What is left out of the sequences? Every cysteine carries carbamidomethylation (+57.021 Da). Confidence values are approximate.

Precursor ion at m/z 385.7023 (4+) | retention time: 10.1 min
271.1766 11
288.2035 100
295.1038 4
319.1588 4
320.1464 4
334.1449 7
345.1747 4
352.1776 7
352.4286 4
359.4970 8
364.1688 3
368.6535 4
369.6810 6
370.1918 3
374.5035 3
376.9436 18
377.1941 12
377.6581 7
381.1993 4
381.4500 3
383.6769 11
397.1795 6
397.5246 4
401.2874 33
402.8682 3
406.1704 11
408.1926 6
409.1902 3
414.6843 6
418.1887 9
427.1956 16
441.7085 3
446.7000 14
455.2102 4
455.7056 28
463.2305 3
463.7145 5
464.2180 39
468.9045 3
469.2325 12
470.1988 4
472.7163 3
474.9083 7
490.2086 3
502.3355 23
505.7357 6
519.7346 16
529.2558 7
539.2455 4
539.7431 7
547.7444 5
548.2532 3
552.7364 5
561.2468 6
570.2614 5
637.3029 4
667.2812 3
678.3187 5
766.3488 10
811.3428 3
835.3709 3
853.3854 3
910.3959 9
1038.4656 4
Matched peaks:
288.2035,y2
401.2874,y3
502.3355,y4
637.3029,b5
319.1588,b5++
766.3488,b6
383.6769,b6++
853.3854,b7
427.1956,b7++
910.3959,b8
455.7056,b8++
1038.4656,b9
519.7346,b9++
570.2614,b10++
271.1766,y2-NH3
835.3709,b7-H2O
418.1887,b7-H2O++
446.7000,b8-H2O++
561.2468,b10-H2O++
381.1993,parent-H2O++++
381.4500,parent-NH3++++
Candidate: VHRDEESGQTIIR
Probability correct: 0.99
PTMs: none; Molecular formula: C63H106N22O23; Calculated mass: 1538.7801 Da; Error: -0.0 ppm; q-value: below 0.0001; From protein: Elongation factor G 1 (fusA1, Q1D9P5); Location: 439-451

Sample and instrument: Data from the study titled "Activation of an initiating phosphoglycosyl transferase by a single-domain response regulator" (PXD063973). The sample was prepared from Myxococcus xanthus DK 1622. Recorded for this sample: strain: DK1622 background; material: cells. Proteins were subjected to digestion with trypsin. MS instrument: Orbitrap Exploris 480 | fragmentation: HCD.